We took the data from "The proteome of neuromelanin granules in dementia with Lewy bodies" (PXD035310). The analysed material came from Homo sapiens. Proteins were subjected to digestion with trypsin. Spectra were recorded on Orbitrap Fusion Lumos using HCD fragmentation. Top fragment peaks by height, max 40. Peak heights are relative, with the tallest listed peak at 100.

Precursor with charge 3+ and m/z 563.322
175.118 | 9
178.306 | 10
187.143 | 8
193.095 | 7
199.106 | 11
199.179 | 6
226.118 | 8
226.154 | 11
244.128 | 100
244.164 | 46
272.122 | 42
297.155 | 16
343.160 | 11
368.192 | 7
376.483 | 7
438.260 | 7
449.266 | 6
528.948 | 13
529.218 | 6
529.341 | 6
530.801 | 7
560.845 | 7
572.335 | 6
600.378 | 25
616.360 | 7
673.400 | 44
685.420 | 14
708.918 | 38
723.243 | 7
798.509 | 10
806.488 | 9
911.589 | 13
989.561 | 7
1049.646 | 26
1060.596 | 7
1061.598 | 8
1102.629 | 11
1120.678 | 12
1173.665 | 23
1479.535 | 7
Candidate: [Carbamidomethyl]-DVAPQAPVHFLVIPK
Est. probability: 35%
Fragment assignments: internal PQ (226.118), y2-H2O (226.154), a2 (244.128), y2 (244.164), b2 (272.122), internal APQ (297.155), b3 (343.160), internal APQA (368.192), y12+++ (449.266), y10++ (560.845), y11-NH3++ (616.360), y12++ (673.400), y13++ (708.918), y9 (1049.646), y10 (1120.678)